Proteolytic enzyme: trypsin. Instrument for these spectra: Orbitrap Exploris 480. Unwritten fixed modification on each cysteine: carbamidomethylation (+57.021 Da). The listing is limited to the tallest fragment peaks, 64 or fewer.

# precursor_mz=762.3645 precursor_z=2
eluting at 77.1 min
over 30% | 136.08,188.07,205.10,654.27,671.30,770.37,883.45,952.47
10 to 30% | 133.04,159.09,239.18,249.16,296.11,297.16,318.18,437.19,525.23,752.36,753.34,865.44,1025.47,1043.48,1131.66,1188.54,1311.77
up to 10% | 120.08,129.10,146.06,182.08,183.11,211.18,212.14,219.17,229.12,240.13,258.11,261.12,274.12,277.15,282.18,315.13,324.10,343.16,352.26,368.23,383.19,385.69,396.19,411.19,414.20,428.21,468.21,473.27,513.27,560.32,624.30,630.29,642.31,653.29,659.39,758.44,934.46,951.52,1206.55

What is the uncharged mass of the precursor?
The m/z less the proton mass (1.00728), all multiplied by 2, is 1522.714 Da.

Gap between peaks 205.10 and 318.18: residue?
Here the gap is 113.08, a match for leucine or isoleucine (L/I) with its residue mass of 113.08.

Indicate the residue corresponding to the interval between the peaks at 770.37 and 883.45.
The observed gap, 113.08, agrees with the residue mass of leucine or isoleucine (L/I), 113.08.

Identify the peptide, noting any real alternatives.
QEGLGGEVLCYIW, probability 0.99

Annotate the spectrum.
| m/z | ion |
|---|---|
| 133.04 | immonium C(cam) |
| 136.08 | immonium Y |
| 159.09 | immonium W |
| 205.10 | y1 |
| 229.12 | int. EV |
| 249.16 | int. YI-CO |
| 258.11 | b2 |
| 274.12 | int. LC |
| 277.15 | int. YI |
| 296.11 | int. CY-CO |
| 315.13 | b3 |
| 318.18 | y2 |
| 324.10 | int. CY |
| 343.16 | int. GGEV |
| 411.19 | b4-NH3 |
| 428.21 | b4 |
| 437.19 | int. LCY |
| 468.21 | b5-NH3 |
| 525.23 | b6-NH3 |
| 653.29 | b7-H2O |
| 654.27 | b7-NH3 |
| 671.30 | b7 |
| 752.36 | b8-H2O |
| 770.37 | b8 |
| 865.44 | b9-H2O |
| 883.45 | b9 |
| 1025.47 | b10-H2O |
| 1043.48 | b10 |
| 1188.54 | b11-H2O |
| 1206.55 | b11 |

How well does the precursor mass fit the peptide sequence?
Theory gives m/z 762.3636; the error is then +1.2 ppm.

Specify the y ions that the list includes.
y1 and y2.

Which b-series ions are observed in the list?
b2, b3, b4, b7, b8, b9, b10 and b11.